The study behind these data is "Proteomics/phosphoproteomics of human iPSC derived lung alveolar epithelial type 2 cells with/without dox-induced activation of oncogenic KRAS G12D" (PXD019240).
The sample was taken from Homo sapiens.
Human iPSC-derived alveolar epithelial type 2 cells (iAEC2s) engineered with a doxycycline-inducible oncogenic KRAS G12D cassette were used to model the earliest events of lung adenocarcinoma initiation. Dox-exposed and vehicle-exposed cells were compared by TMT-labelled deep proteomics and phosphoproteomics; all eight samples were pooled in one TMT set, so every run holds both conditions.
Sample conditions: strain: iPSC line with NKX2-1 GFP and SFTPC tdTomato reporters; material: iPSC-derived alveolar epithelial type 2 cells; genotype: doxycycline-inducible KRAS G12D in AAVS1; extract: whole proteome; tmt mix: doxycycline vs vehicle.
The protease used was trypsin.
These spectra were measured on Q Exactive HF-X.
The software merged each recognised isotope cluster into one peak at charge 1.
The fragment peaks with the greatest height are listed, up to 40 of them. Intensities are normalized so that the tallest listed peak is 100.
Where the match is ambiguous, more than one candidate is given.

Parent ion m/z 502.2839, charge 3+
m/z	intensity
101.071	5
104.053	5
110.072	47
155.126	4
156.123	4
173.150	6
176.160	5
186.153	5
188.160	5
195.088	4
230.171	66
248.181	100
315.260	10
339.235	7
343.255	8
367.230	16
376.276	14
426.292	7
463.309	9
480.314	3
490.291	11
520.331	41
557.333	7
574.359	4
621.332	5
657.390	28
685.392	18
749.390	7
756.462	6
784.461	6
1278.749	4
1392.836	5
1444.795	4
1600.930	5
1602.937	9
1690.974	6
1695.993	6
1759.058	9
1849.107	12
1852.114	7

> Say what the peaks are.
  376.276 y1+ +K(+229.16)
  463.309 y2+ +S
  520.331 y3+ +G
  657.390 y4+ +H
  756.462 y5+ +V
  343.255 b1+ +(+229.16)-I
  490.291 b2+ +M(+15.99)
  621.332 b3+ +M
  749.390 b4+ +Q
  426.292 b2-CH4SO+
  557.333 b3-CH4SO+
  685.392 b4-CH4SO+
  784.461 b5-CH4SO+
  315.260 a1+
  101.071 immonium Q
  104.053 immonium M
  110.072 immonium H
  230.171 whole tag

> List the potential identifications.
(+229.16)-IM(+15.99)MQVHGSK(+229.16)
Reliability: 98%

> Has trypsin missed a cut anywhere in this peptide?
There are none.